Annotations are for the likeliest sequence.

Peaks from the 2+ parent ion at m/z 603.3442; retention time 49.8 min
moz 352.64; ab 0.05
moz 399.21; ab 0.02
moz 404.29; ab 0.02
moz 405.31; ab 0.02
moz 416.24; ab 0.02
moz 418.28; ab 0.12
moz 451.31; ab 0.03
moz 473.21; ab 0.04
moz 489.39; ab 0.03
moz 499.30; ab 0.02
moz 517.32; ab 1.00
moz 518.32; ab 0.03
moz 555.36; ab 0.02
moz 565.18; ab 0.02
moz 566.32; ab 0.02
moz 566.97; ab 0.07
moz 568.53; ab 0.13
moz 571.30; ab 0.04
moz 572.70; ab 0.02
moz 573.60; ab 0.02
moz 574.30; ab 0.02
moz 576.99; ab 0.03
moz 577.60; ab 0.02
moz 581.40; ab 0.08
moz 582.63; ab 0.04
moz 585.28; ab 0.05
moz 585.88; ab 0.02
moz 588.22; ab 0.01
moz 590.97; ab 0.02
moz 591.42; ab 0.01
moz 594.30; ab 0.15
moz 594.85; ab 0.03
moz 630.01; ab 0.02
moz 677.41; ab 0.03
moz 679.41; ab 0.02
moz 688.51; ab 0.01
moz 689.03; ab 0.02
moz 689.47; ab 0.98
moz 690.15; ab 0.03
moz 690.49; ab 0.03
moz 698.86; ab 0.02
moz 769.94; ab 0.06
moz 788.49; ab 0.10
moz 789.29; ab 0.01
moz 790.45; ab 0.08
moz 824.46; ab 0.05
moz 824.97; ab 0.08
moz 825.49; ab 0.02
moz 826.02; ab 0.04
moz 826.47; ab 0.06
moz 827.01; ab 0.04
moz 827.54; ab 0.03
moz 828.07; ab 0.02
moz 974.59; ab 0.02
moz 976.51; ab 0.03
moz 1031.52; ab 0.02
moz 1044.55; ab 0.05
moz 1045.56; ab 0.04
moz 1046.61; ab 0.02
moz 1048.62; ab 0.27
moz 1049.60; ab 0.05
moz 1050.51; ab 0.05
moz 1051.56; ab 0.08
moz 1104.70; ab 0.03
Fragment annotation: y4-NH3 (399.21); y4 (416.24); b1 (418.28); a2 (489.39); y5 or b2 (517.32); precursor-H2O++ (594.30); y7 or b4 (689.47); y8 (788.49); y8 isotope (789.29); b5 (790.45); b7 (974.59)
Ranking:
1. [TMTpro]-LVGDTPSGR [firm]
PTMs: a TMTpro tag on the N-terminus | Elemental formula: C45[13C]7H89N13[15N]2O17 | Error: +0.2 ppm | Cleavages seen: 3 of 8 | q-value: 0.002 | Protein: Putative CONSERVED TRANSMEMBRANE TRANSPORT PROTEIN (KY5_6727, A0A291QJY0) | Location: 213-221 | Protein's organism: Streptomyces formicae

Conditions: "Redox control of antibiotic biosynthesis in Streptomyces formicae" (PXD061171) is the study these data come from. The sample was obtained from Streptomyces formicae. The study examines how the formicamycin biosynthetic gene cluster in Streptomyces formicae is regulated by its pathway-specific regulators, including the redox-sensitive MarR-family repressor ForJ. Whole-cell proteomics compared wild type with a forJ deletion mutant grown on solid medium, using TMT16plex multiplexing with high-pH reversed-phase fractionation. Recorded for this sample: material: whole-cell biomass; medium: SFM agar; time: 5 days growth. Proteins were cut into peptides with trypsin. The peptide ions were fragmented by CID; the mass spectrometer was Orbitrap Eclipse. Fragment m/z values are accurate only to about 0.5.